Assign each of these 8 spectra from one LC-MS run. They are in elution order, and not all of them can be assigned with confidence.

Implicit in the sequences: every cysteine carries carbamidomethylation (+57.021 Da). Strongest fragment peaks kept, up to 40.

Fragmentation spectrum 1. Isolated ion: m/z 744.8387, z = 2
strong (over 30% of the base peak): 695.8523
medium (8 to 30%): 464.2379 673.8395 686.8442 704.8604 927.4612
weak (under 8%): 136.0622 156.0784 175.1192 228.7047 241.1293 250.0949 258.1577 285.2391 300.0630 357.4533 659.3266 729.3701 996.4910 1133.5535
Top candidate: TRHS(ph)PTPQQSNR, 0.85
Mods: phosphorylation on S4; Formula: C56H94N23O23P; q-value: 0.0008; From protein: Serine/arginine repetitive matrix protein 1 (SRRM1, Q8IYB3); Precursor neutral mass: 1487.663 Da
What each peak is:
175.1192 → y1
241.1293 → b2-NH3
258.1577 → b2
464.2379 → y8^2+
695.8523 → precursor-H3PO4^2+
729.3701 → y6
927.4612 → y8
996.4910 → y9-H3PO4
1133.5535 → y10-H3PO4

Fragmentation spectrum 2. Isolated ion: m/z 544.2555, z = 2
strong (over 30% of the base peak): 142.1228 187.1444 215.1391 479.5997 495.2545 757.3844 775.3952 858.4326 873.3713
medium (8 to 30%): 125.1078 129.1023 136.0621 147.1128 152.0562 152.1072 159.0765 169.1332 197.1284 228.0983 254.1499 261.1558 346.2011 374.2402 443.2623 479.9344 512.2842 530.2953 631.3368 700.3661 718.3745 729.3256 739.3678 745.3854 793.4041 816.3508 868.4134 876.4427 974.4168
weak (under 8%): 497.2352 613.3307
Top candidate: LTGSTSS(ph)LNK, 0.90 / LTGSTS(ph)SLNK, 0.10
Mods: phosphorylation on S7; Formula: C41H75N12O20P; From protein: Exocyst complex component 1 (EXOC1, Q9NV70); Precursor neutral mass: 1086.496 Da
What each peak is (top candidate):
129.1023 → y1-H2O
147.1128 → y1
159.0765 → internal TG
187.1444 → a2
197.1284 → b2-H2O
215.1391 → b2
254.1499 → b3-H2O
261.1558 → y2
374.2402 → y3
443.2623 → y4-H3PO4
530.2953 → y5-H3PO4
631.3368 → y6-H3PO4
718.3745 → y7-H3PO4
775.3952 → y8-H3PO4
816.3508 → y7
873.3713 → y8
876.4427 → y9-H3PO4
974.4168 → y9

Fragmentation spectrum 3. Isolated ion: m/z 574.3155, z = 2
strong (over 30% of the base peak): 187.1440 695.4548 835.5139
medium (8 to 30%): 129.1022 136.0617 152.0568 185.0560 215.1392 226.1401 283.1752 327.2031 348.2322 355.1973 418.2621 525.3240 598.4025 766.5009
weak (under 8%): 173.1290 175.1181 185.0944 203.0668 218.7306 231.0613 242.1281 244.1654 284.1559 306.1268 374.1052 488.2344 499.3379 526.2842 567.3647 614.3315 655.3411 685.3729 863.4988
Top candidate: TIS(ph)APVVRPK, 0.99
Mods: phosphorylation on S3; Formula: C48H87N14O16P; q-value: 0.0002; From protein: Protein Mdm4 (MDM4, O15151); Precursor neutral mass: 1146.616 Da
What each peak is:
129.1022 → y1-H2O
187.1440 → a2
215.1392 → b2
244.1654 → y2
284.1559 → b3-H3PO4
348.2322 → y6^2+
355.1973 → b4-H3PO4
418.2621 → y8-H3PO4^2+
499.3379 → y4
525.3240 → precursor-H3PO4^2+
598.4025 → y5
695.4548 → y6
766.5009 → y7
835.5139 → y8-H3PO4

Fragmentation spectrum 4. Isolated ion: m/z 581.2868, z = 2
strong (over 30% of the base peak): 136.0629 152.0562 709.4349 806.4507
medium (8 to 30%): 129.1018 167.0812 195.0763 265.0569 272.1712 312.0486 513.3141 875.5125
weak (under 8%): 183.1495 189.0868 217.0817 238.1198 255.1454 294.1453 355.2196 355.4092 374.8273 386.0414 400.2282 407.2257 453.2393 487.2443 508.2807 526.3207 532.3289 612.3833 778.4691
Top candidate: STPS(ph)PVLQPR, 0.99
Mods: phosphorylation on S4; Formula: C47H81N14O18P; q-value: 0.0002; From protein: Histone-lysine N-methyltransferase, H3 lysine-79 specific (DOT1L, Q8TEK3); Precursor neutral mass: 1160.559 Da
What each peak is:
189.0868 → b2
255.1454 → y2-NH3
272.1712 → y2
355.2196 → y6^2+
400.2282 → y3
487.2443 → y8^2+
513.3141 → y4
612.3833 → y5
709.4349 → y6
875.5125 → y8-H3PO4

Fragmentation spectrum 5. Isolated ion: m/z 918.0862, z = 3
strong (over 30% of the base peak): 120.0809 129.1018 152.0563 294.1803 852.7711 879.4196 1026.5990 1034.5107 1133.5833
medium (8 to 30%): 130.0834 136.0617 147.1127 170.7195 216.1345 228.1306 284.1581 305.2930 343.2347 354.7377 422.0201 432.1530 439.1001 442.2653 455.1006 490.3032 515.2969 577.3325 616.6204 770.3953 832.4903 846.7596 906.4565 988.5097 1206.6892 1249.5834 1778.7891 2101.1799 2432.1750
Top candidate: EGALS(ph)RVSDES(ph)LSKVQEAESPVFK, 0.35 / EGALS(ph)RVSDESLS(ph)KVQEAESPVFK, 0.30 / EGALSRVS(ph)DES(ph)LSKVQEAESPVFK, 0.10 / EGALSRVS(ph)DESLS(ph)KVQEAESPVFK, 0.10
From protein: Sodium-dependent phosphate transporter 2 (SLC20A2, Q08357); Precursor neutral mass: 2751.237 Da
What each peak is (top candidate):
120.0809 → Imm-F
129.1018 → y1-H2O
147.1127 → y1
284.1581 → internal SPV
294.1803 → y2
490.3032 → y4
577.3325 → y5
879.4196 → y15^2+
906.4565 → y8
1034.5107 → y9
1133.5833 → y10

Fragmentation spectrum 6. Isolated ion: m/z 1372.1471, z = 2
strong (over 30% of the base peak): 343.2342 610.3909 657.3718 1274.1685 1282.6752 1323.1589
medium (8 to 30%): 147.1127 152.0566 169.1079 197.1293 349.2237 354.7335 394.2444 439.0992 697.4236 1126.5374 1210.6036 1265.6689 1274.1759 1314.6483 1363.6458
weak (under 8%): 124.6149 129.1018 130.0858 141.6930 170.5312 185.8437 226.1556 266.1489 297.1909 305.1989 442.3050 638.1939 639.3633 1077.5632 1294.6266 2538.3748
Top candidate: KPPAPPS(ph)PVQSQS(ph)PSTNWSPAVPVK, 0.80 / KPPAPPS(ph)PVQS(ph)QSPSTNWSPAVPVK, 0.05
From protein: Serine/arginine repetitive matrix protein 1 (SRRM1, Q8IYB3); Precursor neutral mass: 2742.280 Da
What each peak is (top candidate):
129.1018 → y1-H2O
130.0858 → y1-NH3
147.1127 → y1
197.1293 → internal PV
226.1556 → b2
266.1489 → internal PPA
305.1989 → b3-H2O
343.2342 → y3
394.2444 → b4
442.3050 → y4
610.3909 → y6
657.3718 → b7-H3PO4
697.4236 → y7
1126.5374 → y21-H3PO4^2+
1282.6752 → y12
1294.6266 → b12
1323.1589 → precursor-H3PO4^2+
1363.6458 → precursor-NH3^2+

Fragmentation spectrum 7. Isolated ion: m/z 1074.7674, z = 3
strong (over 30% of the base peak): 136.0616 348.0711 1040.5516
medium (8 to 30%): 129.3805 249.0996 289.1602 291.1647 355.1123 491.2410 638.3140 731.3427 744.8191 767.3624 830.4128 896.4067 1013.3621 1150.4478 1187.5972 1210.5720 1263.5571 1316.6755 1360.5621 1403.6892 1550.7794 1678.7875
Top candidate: QHPPADSS(ph)VTMEDMNEYSNIEEFAEGSK, 0.20 / QHPPADS(ph)SVTMEDMNEYSNIEEFAEGSK, 0.20 / QHPPADSSVT(ph)MEDMNEYSNIEEFAEGSK, 0.10 / QHPPADSSVTMEDMNEY(ph)SNIEEFAEGSK, 0.05
Precursor neutral mass: 3221.280 Da
What each peak is (top candidate):
249.0996 → b2-NH3
291.1647 → y3
491.2410 → y5
638.3140 → y6
767.3624 → y7
896.4067 → y8
1210.5720 → y11

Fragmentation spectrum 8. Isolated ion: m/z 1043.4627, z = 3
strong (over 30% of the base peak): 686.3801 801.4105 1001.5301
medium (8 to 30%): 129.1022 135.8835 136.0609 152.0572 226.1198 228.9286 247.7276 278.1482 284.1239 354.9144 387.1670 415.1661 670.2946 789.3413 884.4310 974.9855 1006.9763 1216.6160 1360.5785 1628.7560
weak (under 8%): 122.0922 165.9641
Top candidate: DPAMSSVTLT(ph)PPTS(ph)PEEVQTVDPQSVQK, 0.35 / DPAMSSVTLTPPT(ph)S(ph)PEEVQTVDPQSVQK, 0.05 / DPAMSSVTLT(ph)PPT(ph)SPEEVQTVDPQSVQK, 0.05
Precursor neutral mass: 3127.366 Da
What each peak is (top candidate):
129.1022 → y1-H2O
226.1198 → internal PQ
284.1239 → b3
387.1670 → a4
415.1661 → b4
670.2946 → b7-H2O
686.3801 → y6
789.3413 → b8
801.4105 → y7
884.4310 → b9-H2O
1001.5301 → y9
1360.5785 → b13-H2O

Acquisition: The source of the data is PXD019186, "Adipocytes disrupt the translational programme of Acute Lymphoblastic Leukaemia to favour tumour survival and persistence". The specimen is from Homo sapiens. Proteolysis: trypsin. MS used: Q Exactive.